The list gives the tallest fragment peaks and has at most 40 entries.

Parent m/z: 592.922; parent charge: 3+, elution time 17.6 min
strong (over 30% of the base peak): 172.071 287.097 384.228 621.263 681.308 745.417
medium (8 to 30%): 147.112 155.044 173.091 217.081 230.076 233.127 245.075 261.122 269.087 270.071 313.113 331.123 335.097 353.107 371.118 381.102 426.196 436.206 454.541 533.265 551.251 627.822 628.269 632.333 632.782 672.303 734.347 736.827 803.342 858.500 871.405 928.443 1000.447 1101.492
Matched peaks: 147.112 y1 +K, 621.263 y6, 734.347 y7 +I, 871.405 y8 +H, 436.206 y8(2+), 1000.447 y9 +E, 1101.492 y10 +T, 551.251 y10(2+), 632.782 y11(2+) +Y, 681.308 y12(2+) +P, 803.342 y14(2+) +DE, 172.071 b2 +GN, 287.097 b3 +D, 672.303 y12-18(2+), 736.827 y13-18(2+), 155.044 b2-17, 269.087 b3-18, 270.071 b3-17, 217.081 int(DE-28), 230.076 int(ND), 233.127 int(PY-28), 245.075 int(DE), 261.122 int(PY), 628.269 int(PYTEH)
Top candidate: GNDEPYTEHIGAC(+57.02)GEK [99%]
Explained intensity: 62%
Backbone bonds with an ion: 10 of 15
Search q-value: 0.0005
Observed mass: 1775.744 Da
Peptide ends: one end was not made by the enzyme
Residues the ladder does not order: G1-N2, G11-E15

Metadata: The sample: organism: mouse gut microbiome with Escherichia coli spike-in; material: feces peptides spiked with E. coli peptides; treatment: 13C-labeled E. coli peptide spike-in; dose: 50 atom% 13C. Digest: trypsin. Setup: Orbitrap Fusion, HCD.